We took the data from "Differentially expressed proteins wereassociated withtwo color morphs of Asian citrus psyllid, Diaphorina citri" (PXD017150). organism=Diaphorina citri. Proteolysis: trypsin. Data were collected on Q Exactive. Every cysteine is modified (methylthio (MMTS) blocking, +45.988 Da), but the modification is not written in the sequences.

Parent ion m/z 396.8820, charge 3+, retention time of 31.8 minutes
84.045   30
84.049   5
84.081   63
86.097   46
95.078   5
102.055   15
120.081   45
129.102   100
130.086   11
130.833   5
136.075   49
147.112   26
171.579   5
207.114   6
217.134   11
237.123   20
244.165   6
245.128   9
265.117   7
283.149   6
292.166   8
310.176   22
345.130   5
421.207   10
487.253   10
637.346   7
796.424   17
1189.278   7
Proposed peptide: TYKPFLEYK
How sure: very strong
Modified residues: none; Elemental formula: C59H85N11O15; Calculated mass: 1187.6227 Da; Mass error: +1.3 ppm; Matched intensity: 91%; Cleavages seen: 5 of 8; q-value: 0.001; Protein's organism: Diaphorina citri; Measured neutral mass: 1187.624 Da; Residues the ladder does not order: T1-Y2, P4-F5, L6-E7
Annotation: y1+ (147.112); y2+ (310.176); y6+ (796.424); b2+ (265.117); b5+ (637.346); y1-H2O+ (129.102); y1-NH3+ (130.086); y2-H2O+ (292.166); y3-H2O+ (421.207); a2+ (237.123); PF-CO internal (217.134); PF internal (245.128); PFLE internal (487.253); immonium E-H2O (84.045); immonium K-NH3 (84.081); immonium L/I (86.097); immonium E (102.055); immonium F (120.081); immonium Y (136.075)